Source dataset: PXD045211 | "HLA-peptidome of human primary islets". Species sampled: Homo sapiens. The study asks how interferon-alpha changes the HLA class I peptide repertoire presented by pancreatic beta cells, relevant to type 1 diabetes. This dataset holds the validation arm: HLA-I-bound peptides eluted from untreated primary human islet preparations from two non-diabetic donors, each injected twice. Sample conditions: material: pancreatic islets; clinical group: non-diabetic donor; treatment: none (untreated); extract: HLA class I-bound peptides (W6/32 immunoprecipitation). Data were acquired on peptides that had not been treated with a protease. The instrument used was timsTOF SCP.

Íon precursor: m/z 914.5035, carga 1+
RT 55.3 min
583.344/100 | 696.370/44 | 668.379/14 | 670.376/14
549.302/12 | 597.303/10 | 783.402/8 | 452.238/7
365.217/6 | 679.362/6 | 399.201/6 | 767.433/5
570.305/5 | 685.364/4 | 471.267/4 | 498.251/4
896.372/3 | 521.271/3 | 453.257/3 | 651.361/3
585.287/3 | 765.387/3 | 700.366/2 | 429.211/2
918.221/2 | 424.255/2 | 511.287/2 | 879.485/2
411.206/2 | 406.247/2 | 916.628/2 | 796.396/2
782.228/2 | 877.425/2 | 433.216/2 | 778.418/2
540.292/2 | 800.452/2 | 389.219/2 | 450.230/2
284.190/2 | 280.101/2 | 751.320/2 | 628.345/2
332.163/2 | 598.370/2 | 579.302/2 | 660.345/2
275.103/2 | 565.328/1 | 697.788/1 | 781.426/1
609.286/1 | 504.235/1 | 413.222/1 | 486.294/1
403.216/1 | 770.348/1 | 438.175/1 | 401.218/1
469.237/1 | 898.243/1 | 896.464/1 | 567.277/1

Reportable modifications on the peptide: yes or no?
No, nothing to report.

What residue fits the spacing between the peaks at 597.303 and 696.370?
The match is valine (V): gap 99.067, residue mass 99.068.

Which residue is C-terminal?
L/I = leucine or isoleucine.

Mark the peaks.
486.294  y5+
583.344  y6+
670.376  y7+
767.433  y8+
332.163  b3+
429.211  b4+
597.303  b6+
696.370  b7+
783.402  b8+
565.328  y6-H2O+
411.206  b4-H2O+
765.387  b8-H2O+
401.218  a4+
668.379  a7+
365.217  internal-PPAV
450.230  internal-PSPPA
549.302  internal-PSPPAV

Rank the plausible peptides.
FPSPPAVSI
Match confidence: 99%
Also possible: nothing close

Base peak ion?
The peak at m/z 583.344 comes from y6+, that is, the last 6 residues (PPAVSI), charge 1+.

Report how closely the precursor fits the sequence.
The error is +5.8 ppm, given a calculated m/z of 914.4982.